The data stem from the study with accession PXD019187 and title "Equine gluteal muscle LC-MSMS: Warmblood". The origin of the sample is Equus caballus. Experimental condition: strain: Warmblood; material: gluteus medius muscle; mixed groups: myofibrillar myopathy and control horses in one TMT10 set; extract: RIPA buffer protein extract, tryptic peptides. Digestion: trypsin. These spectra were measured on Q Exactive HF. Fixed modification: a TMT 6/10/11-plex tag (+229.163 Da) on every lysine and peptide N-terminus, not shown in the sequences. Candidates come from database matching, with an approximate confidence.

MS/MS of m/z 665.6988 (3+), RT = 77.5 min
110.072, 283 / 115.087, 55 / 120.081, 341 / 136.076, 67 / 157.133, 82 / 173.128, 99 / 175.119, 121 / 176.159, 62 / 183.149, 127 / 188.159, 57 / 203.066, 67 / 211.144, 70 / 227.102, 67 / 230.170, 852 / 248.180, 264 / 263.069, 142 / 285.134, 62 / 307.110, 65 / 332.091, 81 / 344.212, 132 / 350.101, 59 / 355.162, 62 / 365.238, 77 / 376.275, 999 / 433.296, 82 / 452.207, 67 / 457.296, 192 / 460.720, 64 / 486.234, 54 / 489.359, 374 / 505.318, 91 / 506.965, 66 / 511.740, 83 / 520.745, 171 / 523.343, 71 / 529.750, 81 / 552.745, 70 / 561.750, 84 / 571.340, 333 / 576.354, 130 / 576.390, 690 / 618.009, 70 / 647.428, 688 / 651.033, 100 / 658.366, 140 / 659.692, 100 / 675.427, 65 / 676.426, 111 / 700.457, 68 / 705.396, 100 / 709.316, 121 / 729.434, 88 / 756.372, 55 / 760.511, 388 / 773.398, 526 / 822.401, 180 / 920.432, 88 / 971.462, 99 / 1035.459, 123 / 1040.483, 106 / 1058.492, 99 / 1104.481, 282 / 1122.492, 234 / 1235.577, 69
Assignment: NLNSDM[+15.9949]DSILASLK 0.99
PTMs: oxidation on M6; Calculated mass: 1994.0760 Da; Backbone bonds with an ion: 13 of 13; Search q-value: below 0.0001; Precursor neutral mass: 1994.075 Da; Residues the ladder does not order: none
Annotation: int(SD) = 203.066 | whole tag = 230.170 | int(DM[+15.9949]) = 263.069 | int(SDM[+15.9949]-H2O) = 332.091 | b1 = 344.212 | int(SDM[+15.9949]) = 350.101 | y1 = 376.275 | b2 = 457.296 | y2 = 489.359 | b3 = 571.340 | y3 = 576.390 | y4 = 647.428 | b4 = 658.366 | precursor-H2O 3+ = 659.692 | b5-NH3 = 756.372 | y5 = 760.511 | b5 = 773.398 | b6 = 920.432 | b7-CH4SO = 971.462 | b7 = 1035.459 | b8-CH4SO = 1058.492 | b8-H2O = 1104.481 | b8 = 1122.492 | b9 = 1235.577